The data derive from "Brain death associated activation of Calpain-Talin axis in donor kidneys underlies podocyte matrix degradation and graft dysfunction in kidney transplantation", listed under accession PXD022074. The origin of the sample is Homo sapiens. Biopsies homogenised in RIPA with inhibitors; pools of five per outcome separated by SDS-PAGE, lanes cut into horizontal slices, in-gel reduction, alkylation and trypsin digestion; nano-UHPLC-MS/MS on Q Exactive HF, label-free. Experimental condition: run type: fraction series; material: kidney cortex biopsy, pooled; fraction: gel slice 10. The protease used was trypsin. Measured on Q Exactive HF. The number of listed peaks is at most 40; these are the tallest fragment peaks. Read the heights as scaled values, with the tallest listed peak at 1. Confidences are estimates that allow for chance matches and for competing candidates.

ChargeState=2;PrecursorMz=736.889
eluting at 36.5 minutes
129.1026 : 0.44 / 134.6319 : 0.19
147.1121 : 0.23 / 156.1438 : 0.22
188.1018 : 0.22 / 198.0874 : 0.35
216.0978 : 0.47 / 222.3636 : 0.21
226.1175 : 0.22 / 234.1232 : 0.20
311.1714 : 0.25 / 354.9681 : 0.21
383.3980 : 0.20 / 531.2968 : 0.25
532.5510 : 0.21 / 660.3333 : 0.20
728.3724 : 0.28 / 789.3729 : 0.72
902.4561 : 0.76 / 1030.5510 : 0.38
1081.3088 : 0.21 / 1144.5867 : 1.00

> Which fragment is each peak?
* 1144.5867 = y9
* 902.4561 = y7
* 789.3729 = y6
* 216.0978 = b2
* 1030.5510 = y8
* 198.0874 = b2-H2O
* 728.3724 = p-NH3++
* 311.1714 = b3-H2O
* 188.1018 = a2
* 660.3333 = y5

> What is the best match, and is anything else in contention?
NTINKLEELNER
Posterior probability: 0.99

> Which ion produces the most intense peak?
The peak at m/z 1144.5867 belongs to y9, i.e. the last 9 residues (NKLEELNER), charge 1+.

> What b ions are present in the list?
b2.

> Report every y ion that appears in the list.
y5, y6, y7, y8 and y9.

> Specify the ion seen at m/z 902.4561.
What appears at m/z 902.4561 is y7, namely the last 7 residues (LEELNER), charge 1+.